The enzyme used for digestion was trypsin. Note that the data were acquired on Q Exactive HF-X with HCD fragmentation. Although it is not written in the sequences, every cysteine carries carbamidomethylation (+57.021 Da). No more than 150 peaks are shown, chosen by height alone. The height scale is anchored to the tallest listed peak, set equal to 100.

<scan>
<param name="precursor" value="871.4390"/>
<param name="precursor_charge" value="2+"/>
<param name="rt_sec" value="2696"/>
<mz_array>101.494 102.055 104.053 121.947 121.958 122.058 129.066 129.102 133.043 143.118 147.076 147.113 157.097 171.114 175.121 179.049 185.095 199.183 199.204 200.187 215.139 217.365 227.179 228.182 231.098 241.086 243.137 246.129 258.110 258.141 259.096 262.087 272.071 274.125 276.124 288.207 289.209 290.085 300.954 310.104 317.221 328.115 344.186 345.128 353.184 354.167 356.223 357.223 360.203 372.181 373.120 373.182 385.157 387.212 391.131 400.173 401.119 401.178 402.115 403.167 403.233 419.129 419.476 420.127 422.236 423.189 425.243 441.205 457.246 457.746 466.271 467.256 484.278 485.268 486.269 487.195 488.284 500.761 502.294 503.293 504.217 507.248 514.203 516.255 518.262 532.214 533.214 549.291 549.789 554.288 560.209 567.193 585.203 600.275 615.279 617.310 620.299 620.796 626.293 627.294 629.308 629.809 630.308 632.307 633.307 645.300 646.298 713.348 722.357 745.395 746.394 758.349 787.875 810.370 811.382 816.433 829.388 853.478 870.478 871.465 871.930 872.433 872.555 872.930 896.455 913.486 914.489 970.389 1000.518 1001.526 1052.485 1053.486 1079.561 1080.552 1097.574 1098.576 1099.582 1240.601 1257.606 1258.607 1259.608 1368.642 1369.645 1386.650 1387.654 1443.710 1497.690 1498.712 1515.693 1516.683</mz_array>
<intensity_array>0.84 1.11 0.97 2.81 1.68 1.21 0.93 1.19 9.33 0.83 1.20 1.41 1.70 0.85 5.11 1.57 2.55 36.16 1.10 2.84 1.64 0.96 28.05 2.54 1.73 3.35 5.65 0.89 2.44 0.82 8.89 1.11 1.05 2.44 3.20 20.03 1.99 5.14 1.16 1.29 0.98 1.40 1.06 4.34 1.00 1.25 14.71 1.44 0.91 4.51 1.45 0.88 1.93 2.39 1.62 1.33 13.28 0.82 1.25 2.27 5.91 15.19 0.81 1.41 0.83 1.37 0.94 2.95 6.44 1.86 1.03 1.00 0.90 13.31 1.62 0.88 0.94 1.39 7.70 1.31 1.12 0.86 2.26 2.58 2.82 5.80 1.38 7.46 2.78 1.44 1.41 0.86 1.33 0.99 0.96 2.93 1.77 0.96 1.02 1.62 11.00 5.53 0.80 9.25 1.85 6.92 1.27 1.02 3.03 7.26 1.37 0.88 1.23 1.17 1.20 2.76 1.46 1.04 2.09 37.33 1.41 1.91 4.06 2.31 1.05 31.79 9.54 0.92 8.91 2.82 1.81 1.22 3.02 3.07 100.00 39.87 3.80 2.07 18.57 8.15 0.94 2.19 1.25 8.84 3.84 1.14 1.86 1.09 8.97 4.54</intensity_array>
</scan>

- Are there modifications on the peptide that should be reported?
  No, there is none to report.

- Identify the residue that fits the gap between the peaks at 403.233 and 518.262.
  Here the gap is 115.029, a match for aspartate (D) with its residue mass of 115.027.

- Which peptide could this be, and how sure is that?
  LIEECPSPALNDDLR
Chance of being right: 99%
Other possibilities: n/a

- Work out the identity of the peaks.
  102.055  imm E
175.121  y1+
185.095  int(PS)
199.183  a2+
200.187  a2+ isotope
227.179  b2+
228.182  b2+ isotope
241.086  int(EE-H2O)
243.137  int(IE)
259.096  int(EE)
262.087  int(EC-CO)
288.207  y2+
289.209  y2+ isotope
290.085  int(EC)
345.128  int(CPS)
353.184  int(PSPA)
356.223  b3+
357.223  b3+ isotope
372.181  int(IEE)
373.182  int(IEE) isotope
401.119  int(EEC-H2O)
403.233  y3+
419.129  int(EEC)
457.246  y8++
457.746  y8++ isotope
466.271  int(PSPAL)
467.256  b4-H2O+
485.268  b4+
486.269  b4+ isotope
500.761  y9++
518.262  y4+
532.214  int(IEEC)
533.214  int(IEEC) isotope
549.291  y10++
549.789  y10++ isotope
615.279  y5-NH3+
620.299  y11-H2O++
620.796  y11-H2O++ isotope
627.294  b5-H2O+
629.308  y11++
629.809  y11++ isotope
630.308  y11++ 2nd isotope
632.307  y5+
633.307  y5+ isotope
645.300  b5+
646.298  b5+ isotope
745.395  y6+
746.394  y6+ isotope
758.349  y13++
811.382  b7-H2O+
816.433  y7+
829.388  b7+
896.455  y8-NH3+
913.486  y8+
914.489  y8+ isotope
1000.518  y9+
1001.526  y9+ isotope
1079.561  y10-H2O+
1080.552  y10-NH3+
1097.574  y10+
1098.576  y10+ isotope
1099.582  y10+ 2nd isotope
1257.606  y11+
1258.607  y11+ isotope
1259.608  y11+ 2nd isotope
1368.642  y12-H2O+
1369.645  y12-H2O+ isotope
1386.650  y12+
1387.654  y12+ isotope
1497.690  y13-H2O+
1515.693  y13+

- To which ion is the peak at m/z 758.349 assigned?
  m/z 758.349: y13++, the last 13 residues (EECPSPALNDDLR), charge 2+.

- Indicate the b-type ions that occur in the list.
  b2, b3, b4, b5 and b7.